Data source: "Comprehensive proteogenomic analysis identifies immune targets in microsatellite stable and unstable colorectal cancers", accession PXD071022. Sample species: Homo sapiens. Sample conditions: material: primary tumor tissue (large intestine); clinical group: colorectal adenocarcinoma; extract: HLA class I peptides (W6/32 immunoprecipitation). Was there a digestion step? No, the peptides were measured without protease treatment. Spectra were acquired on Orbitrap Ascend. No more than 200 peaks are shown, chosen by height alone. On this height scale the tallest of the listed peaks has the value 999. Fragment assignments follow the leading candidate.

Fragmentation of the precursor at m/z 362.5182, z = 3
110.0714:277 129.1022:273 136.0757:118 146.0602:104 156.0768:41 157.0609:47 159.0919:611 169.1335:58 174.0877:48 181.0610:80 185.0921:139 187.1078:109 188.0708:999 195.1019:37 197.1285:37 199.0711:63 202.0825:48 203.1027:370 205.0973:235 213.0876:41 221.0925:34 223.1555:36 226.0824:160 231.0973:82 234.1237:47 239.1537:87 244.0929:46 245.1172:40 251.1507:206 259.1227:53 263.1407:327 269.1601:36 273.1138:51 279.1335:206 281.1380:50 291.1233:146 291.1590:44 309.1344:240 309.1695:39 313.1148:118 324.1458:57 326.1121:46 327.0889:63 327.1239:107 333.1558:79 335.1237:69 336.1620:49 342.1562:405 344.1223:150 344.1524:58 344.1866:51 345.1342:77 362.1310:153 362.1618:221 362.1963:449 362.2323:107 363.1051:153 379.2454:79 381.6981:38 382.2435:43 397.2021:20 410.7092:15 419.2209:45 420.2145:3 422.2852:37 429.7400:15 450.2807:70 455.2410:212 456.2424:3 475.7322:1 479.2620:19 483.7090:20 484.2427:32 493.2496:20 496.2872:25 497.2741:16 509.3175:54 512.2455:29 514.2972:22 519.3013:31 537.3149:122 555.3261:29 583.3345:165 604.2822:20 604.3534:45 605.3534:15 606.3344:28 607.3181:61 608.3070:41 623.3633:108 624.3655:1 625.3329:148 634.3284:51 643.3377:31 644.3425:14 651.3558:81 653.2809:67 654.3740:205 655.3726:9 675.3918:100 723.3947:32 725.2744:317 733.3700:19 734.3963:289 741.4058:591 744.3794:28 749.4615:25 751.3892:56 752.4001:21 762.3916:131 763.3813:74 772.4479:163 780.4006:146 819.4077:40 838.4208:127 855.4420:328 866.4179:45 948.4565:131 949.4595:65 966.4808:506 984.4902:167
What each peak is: 110.0714 imm(H), 159.0919 imm(W), 203.1027 a2, 205.0973 y1, 213.0876 b2-H2O, 231.0973 b2, 324.1458 y2-H2O, 342.1562 y2, 379.2454 internal-KLH, 419.2209 y7-H2O^2, 450.2807 internal-AKLH, 455.2410 y3, 456.2424 y3 13C, 583.3345 y4, 654.3740 y5, 655.3726 y5 13C, 723.3947 y6-H2O, 741.4058 y6, 838.4208 y7-NH3, 855.4420 y7, 966.4808 y8-H2O, 984.4902 y8
Proposed sequence: TENSAKLHW, probability 0.99
PTMs: none
Elemental formula: C48H72N14O15
Theoretical neutral mass: 1084.5302 Da
Protein match: Collagen alpha-3(VI) chain (COL6A3, P12111)
Protein's organism: Homo sapiens
Order not fixed by the main ion series: none